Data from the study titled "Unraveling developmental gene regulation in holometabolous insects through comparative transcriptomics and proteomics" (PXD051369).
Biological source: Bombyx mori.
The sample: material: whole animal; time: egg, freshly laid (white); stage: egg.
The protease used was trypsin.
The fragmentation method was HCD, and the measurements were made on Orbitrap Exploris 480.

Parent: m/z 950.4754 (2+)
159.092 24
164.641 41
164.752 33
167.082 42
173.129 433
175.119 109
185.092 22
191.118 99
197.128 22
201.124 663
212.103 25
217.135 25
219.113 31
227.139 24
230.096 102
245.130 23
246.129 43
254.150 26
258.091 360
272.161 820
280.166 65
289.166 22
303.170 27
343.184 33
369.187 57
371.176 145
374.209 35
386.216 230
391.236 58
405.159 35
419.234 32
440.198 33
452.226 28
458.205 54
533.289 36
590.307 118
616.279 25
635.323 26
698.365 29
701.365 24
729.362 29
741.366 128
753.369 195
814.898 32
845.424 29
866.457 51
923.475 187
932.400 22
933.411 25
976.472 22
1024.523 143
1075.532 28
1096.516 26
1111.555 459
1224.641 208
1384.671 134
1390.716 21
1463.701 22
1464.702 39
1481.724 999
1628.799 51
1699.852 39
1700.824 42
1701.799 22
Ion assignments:
  175.119 y_1 +R
  289.166 y_2 +N
  386.216 y_3 +P
  533.289 y_4 +F
  590.307 y_5 +G
  753.369 y_6 +Y
  866.457 y_7 +I
  923.475 y_8 +G
  1024.523 y_9 +T
  1111.555 y_10 +S
  1224.641 y_11 +I
  1384.671 y_12 +C(+57.02)
  1481.724 y_13 +P
  741.366 y_13^2
  1628.799 y_14 +F
  814.898 y_14^2
  201.124 b_2 +SI
  272.161 b_3 +A
  419.234 b_4 +F
  369.187 y_3-NH3
  1463.701 y_13-H2O
  1464.702 y_13-NH3
  254.150 b_3-H2O
  173.129 a_2
  391.236 a_4
  191.118 internal-AF-CO
  212.103 internal-PN
  217.135 internal-FP-CO
  219.113 internal-AF
  230.096 internal-PC(+57.02)-CO
  245.130 internal-FP
  258.091 internal-PC(+57.02)
  371.176 internal-PC(+57.02)I
  405.159 internal-FPC(+57.02)
  458.205 internal-PC(+57.02)IS
  616.279 internal-PC(+57.02)ISTG
Leading candidate: SIAFPC(+57.02)ISTGIYGFPNR
Match probability: 0.99
Other candidates: none in contention
Mods: carbamidomethylation on C6 | Chemical formula: C87H130N22O24S | Calculated monoisotopic mass: 1898.9349 Da | Mass error: +0.7 ppm | Matched intensity: 88% | Cleavages seen: 15 of 16 | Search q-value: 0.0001 | Source protein: LRP16 protein (732954, Q1HPZ5) | Position in protein: 212-228 | Measured neutral mass: 1898.936 Da | Stretches of unproven order: S1-I2